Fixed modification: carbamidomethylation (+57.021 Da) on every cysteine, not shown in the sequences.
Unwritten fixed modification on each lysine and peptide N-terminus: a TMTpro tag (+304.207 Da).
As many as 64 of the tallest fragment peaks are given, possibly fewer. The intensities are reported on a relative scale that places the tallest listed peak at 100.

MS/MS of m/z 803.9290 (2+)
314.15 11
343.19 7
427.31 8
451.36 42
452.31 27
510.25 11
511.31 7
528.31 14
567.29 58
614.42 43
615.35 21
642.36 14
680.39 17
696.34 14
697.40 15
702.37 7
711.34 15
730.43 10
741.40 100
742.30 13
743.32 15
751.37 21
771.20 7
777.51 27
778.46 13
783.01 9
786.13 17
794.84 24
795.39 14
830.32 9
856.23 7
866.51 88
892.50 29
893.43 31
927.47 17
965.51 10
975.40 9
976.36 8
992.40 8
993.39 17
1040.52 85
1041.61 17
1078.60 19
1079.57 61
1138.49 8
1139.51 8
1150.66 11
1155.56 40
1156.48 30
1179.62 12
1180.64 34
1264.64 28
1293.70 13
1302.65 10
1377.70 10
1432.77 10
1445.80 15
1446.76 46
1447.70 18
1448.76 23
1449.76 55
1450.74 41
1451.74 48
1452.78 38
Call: FDLADVNANPAR
How sure: tentative, 60%
Close rivals: FDIADVNANPAR (tentative, 40%)
Neutral mass: 1605.843 Da
Peak identities (best match):
* 741.40 = y7
* 866.51 = b5
* 1040.52 = y10
* 1079.57 = b7
* 567.29 = b2
* 1155.56 = y11
* 1156.48 = y11 M+1
* 1264.64 = b9
* 452.31 = b1
* 794.84 = prec-18(2+)
* 751.37 = b4
* 927.47 = y9
* 680.39 = b3
* 1041.61 = y10 M+1
* 642.36 = y6
* 528.31 = y5
* 742.30 = y7 M+1
* 510.25 = y5-18
* 1150.66 = b8
* 965.51 = b6
* 1432.77 = b11
* 1138.49 = y11-17
* 343.19 = y3

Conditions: Taxon: Streptomyces formicae. The sample: material: whole-cell biomass; medium: SFM agar; time: 5 days growth. Digestion: trypsin. Acquired on Orbitrap Eclipse with CID. Expect fragment mass errors of up to 0.5 m/z.